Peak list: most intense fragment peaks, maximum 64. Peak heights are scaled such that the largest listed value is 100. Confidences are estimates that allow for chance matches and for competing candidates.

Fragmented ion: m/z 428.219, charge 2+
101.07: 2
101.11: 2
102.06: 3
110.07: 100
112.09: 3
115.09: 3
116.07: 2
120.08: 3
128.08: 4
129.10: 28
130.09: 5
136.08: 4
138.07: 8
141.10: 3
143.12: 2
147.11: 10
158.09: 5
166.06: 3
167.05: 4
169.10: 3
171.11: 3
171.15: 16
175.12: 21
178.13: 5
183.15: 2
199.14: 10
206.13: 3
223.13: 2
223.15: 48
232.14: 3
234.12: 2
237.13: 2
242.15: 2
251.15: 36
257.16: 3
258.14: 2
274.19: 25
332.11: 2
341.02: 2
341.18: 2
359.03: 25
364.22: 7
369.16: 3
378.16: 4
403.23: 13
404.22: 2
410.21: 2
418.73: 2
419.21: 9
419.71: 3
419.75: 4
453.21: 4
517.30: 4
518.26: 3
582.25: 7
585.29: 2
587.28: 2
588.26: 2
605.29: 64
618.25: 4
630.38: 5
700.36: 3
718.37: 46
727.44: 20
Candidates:
1. HLSDEVR	firm
Matched intensity: 64%; Bonds covered: 6 of 6; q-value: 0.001; Organism: Marchantia polymorpha; Observed mass: 854.423 Da; Peptide ends: one end was not made by the enzyme; Residues whose order the peaks leave open: none
Explained peaks:
ion	m/z
immonium E	102.06
immonium H	110.07
immonium R-NH3	112.09
y1-NH3	158.09
y1	175.12
a2	223.15
b2	251.15
y2-NH3	257.16
y2	274.19
int SDE	332.11
y3	403.23
p-H2O++	419.21
p-NH3++	419.71
b4	453.21
y4	518.26
b5	582.25
y5-H2O	587.28
y5-NH3	588.26
y5	605.29
y6-H2O	700.36
y6	718.37

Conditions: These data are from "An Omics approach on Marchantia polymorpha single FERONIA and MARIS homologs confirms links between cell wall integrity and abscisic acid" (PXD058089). The sample was sourced from Marchantia polymorpha. The peptides come from proteins digested with trypsin. Instrument: Q Exactive Plus (fragmentation by HCD).